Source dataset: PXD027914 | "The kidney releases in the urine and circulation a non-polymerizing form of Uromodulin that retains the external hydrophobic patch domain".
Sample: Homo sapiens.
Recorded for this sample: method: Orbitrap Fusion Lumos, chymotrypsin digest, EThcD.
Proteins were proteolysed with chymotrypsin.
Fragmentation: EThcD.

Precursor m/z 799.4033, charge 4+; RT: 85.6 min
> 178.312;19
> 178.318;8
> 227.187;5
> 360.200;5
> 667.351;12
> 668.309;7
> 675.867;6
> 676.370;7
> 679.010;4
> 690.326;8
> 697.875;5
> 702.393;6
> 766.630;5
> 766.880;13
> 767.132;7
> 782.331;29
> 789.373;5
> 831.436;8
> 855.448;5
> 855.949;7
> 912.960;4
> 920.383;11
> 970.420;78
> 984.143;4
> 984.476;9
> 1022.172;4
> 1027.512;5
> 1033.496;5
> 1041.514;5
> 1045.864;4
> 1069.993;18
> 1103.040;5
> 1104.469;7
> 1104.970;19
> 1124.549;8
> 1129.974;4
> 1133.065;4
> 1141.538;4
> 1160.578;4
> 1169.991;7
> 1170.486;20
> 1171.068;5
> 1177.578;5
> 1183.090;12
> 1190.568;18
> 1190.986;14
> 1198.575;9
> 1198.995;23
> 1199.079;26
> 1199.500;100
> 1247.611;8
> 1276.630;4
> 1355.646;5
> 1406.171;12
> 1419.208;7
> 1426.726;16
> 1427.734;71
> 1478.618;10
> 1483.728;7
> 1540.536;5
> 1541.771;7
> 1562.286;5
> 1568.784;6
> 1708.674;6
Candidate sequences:
* GREGVQKEDIPPADLSDQVPDTESETRIL, 0.90
Mods: none
Calculated monoisotopic mass: 3193.5739 Da
Cleavages seen: 12 of 28
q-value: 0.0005
Source protein: Complement C3 (C3, P01024)
Location: 953-981
Fragment ions: y(10) = 1160.578; y(26)^2 = 1426.726; z(6) = 702.393; z(7) = 831.436; z(23)^2 = 1276.630; b(19)^3 = 679.010; b(27)^3 = 984.143; c(3) = 360.200; c(13)^2 = 697.875; c(16)^2 = 855.448; c(17)^2 = 912.960; c(22)^2 = 1183.090; c(23)^2 = 1247.611; c(25)^2 = 1355.646; c(26)^2 = 1406.171; c(28)^3 = 1027.512; y(18)-H2O^2 = 984.476; y(19)-NH3^2 = 1033.496; c(16)^2+i = 855.949